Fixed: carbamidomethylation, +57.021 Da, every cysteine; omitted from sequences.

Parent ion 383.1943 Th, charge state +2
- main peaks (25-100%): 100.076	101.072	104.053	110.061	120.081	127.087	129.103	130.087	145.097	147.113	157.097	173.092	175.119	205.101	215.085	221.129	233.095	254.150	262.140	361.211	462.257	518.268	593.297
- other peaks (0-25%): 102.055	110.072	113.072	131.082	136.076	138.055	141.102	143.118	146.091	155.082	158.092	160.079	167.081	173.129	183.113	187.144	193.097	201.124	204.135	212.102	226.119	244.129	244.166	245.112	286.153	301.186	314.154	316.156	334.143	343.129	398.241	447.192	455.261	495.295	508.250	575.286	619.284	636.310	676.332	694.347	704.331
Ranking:
#1 ATMTVDK [99%]
Mass error: +0.3 ppm
Matched intensity: 55%
Peak labels: y2 262.140 | a2 145.097 | y4 462.257 | y1-H2O 129.103 | y1 147.113 | immonium M 104.053 | b2 173.092 | y5 593.297 | y3 361.211 | y1-NH3 130.087 | internal TM-CO 205.101 | internal TM-H2O 215.085 | internal TM 233.095 | internal TV-CO 173.129 | y6 694.347 | y2-H2O 244.129 | internal TV 201.124 | y5-H2O 575.286 | b2-H2O 155.082 | internal TMT 334.143 | y2-NH3 245.112 | internal MTVD 447.192 | internal TV-H2O 183.113 | y6-H2O 676.332

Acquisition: Enzyme: trypsin. Spectra were recorded on Q Exactive HF using HCD fragmentation.